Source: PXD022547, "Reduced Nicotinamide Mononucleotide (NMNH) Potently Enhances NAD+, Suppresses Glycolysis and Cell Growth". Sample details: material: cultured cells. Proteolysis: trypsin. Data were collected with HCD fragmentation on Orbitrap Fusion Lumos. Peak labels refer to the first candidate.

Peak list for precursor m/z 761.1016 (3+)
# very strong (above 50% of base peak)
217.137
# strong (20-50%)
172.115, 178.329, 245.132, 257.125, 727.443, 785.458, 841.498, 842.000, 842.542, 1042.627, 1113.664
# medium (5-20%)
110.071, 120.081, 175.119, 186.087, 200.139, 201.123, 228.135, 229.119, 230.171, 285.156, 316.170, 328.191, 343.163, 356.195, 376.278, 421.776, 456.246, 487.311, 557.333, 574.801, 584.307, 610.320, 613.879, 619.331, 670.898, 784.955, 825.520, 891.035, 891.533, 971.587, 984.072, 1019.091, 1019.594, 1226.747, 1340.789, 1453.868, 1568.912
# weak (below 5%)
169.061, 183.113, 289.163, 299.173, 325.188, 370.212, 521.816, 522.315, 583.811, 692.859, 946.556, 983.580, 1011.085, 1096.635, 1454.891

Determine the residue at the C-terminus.
Arginine, written R.

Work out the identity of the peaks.
* 175.119 = y1
* 289.163 = y2
* 842.542 = y5
* 421.776 = y5++
* 971.587 = y6
* 1042.627 = y7
* 521.816 = y7++
* 1113.664 = y8
* 557.333 = y8++
* 1226.747 = y9
* 613.879 = y9++
* 1340.789 = y10
* 670.898 = y10++
* 1453.868 = y11
* 727.443 = y11++
* 1568.912 = y12
* 784.955 = y12++
* 841.498 = y13++
* 891.035 = y14++
* 983.580 = y16++
* 1019.091 = y17++
* 245.132 = b2
* 316.170 = b3
* 825.520 = y5-NH3
* 1096.635 = y8-NH3
* 946.556 = y15-NH3++
* 217.137 = a2
* 186.087 = int. GQ
* 200.139 = int. QV-CO
* 201.123 = int. LD-CO
* 228.135 = int. QV
* 229.119 = int. LD
* 257.125 = int. AGQ
* 285.156 = int. GQV
* 299.173 = int. NLA
* 343.163 = int. DIN
* 356.195 = int. AGQV
* 370.212 = int. IAGQ
* 456.246 = int. QVLD
* 230.171 = intact tag
* 522.315 = y7++ M+1
* 785.458 = y12++ M+1
* 842.000 = y13++ M+1
* 891.533 = y14++ M+1
* 1019.594 = y17++ M+1

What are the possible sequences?
MIAGQVLDINLAAEPK[TMT6plex]VNR
P(correct): 0.99

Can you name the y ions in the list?
y1, y2, y5, y6, y7, y8, y9, y10, y11, y12, y13, y14, y16 and y17.